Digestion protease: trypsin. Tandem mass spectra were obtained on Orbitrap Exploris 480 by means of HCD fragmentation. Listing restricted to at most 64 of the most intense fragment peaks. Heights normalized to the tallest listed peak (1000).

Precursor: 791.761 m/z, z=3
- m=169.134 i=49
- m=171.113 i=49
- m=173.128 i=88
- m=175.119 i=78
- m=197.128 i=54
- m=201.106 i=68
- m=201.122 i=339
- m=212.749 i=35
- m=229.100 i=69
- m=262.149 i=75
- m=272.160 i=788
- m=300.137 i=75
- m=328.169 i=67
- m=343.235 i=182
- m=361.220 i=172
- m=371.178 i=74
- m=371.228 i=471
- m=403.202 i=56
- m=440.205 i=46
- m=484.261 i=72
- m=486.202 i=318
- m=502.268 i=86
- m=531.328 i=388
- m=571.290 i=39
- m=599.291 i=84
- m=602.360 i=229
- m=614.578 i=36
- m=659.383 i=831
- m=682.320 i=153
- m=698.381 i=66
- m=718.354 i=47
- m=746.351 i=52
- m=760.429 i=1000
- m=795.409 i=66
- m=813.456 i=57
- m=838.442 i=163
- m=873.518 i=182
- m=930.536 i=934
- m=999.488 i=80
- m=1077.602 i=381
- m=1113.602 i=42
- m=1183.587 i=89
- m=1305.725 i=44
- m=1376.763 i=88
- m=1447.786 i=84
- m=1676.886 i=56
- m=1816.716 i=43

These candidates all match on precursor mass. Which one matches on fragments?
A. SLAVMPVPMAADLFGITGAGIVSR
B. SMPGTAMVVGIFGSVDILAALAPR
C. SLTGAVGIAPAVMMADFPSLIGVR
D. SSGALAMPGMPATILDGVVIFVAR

A: SLAVMPVPMAADLFGITGAGIVSR. Ion types: b and y; matched: 20 for A, 1 for B, 3 for C and 1 for D.

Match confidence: 99%
Fragment ions:
int. PV-CO: 169.134
int. AV: 171.113
a2: 173.128
y1: 175.119
int. PV: 197.128
int. MP-CO: 201.106
b2: 201.122
int. MP: 229.100
y2: 262.149
b3: 272.160
int. PMA: 300.137
int. VMP: 328.169
a4: 343.235
y3: 361.220
b4: 371.228
b5-H2O: 484.261
int. PMAAD: 486.202
b5: 502.268
y5: 531.328
y6: 602.360
y7: 659.383
b7: 698.381
y8: 760.429
y17++: 838.442
y9: 873.518
y10: 930.536
y11: 1077.602
b12: 1183.587
y13: 1305.725
y14: 1376.763
y15: 1447.786